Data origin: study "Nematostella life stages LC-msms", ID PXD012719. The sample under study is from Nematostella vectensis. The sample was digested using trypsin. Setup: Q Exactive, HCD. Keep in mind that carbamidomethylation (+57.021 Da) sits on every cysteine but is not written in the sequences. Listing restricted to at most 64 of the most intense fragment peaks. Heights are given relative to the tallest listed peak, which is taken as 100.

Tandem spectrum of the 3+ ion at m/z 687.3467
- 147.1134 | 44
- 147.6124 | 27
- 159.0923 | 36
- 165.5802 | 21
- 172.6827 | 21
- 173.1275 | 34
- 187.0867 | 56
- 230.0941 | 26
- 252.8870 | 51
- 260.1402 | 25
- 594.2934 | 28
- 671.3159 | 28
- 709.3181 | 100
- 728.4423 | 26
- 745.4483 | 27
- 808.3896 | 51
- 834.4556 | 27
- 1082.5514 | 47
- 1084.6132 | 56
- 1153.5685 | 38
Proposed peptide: (carb)-WIFAAHELAAVVDGSMATK 40%; or none of these 60%
Assignments:
y(1) 147.1134
immonium W 159.0923
b(1) 230.0941
y(6) 594.2934
y(7) 709.3181
y(8) 808.3896
b(9) 1082.5514
b(10) 1153.5685